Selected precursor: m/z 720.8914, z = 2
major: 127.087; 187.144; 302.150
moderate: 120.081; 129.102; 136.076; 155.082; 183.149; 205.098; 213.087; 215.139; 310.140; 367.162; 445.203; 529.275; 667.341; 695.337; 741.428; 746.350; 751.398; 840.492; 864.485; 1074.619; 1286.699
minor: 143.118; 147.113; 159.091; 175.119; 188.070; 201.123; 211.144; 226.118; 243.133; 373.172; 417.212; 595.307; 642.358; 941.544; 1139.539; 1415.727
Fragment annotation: 120.081 imm F | 127.087 a(2) | 129.102 y(1)-H2O | 147.113 y(1) | 155.082 b(2) | 310.140 internal-PPD | 367.162 b(4) | 595.307 y(5) | 751.398 y(7) | 864.485 y(8) | 1074.619 y(10) | 1286.699 y(12)
Rank 1: GPPDPILGVTEAFK [90%]
Modifications: none; Elemental formula: C67H105N15O20; Theoretical neutral mass: 1439.7660 Da; Precursor error: +1.5 ppm; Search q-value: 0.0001; Measured neutral mass: 1439.768 Da

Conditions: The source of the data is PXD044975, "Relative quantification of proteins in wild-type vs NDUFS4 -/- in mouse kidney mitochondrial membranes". The sample is from Mus musculus. The study examines how loss of complex I subunit NDUFS4, in a mouse model of Leigh syndrome, affects complex I structure, assembly and function. This dataset gives label-free relative quantification of proteins in kidney mitochondrial membranes from wild-type and ndufs4 knockout littermates, with repeated injections of one sample per genotype. Conditions of this sample: material: kidney mitochondrial membranes; genotype: Ndufs4 knockout (-/-); health: Leigh syndrome model; time: age 4-5 weeks. Digestion protease: trypsin. The instrument in this experiment was Q Exactive HF; ions were fragmented by HCD.